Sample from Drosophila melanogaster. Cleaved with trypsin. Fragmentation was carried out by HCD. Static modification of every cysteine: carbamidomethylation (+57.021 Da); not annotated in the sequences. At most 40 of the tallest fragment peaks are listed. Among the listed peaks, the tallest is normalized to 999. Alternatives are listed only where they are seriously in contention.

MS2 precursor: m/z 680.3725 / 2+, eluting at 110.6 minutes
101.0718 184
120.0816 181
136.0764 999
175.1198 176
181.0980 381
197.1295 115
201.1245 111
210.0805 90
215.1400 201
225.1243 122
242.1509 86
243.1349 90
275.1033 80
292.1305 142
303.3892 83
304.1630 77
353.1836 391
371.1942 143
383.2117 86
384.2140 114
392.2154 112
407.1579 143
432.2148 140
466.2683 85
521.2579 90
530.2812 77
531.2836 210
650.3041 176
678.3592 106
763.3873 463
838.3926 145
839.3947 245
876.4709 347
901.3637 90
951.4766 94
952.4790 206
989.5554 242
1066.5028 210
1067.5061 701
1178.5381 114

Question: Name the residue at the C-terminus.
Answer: K = lysine.

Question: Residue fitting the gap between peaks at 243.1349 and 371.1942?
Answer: gap=128.0593; residue=glutamine (Q); residue mass=128.0586

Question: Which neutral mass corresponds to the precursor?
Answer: Subtract 1.00728 from the m/z and multiply the result by 2: 1358.730 Da.

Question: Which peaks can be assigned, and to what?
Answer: 392.22 y4; 521.26 y5; 650.30 y6; 763.39 y7; 876.47 y8; 989.56 y9; 243.13 b2; 371.19 b3; 225.12 b2-H2O; 353.18 b3-H2O; 466.27 b4-H2O; 215.14 a2; 101.07 imm. Q

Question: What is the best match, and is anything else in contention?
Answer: ELQLLLEETGSK
Estimated probability: 99%
Not ruled out: none
Likely co-fragmented peptide: YQDLCNFLER (2+), giving 175.12 y1; 292.13 b2; 304.16 y2; 407.16 b3; 678.36 y5; 838.39 y6; 951.48 y7; 1066.50 y8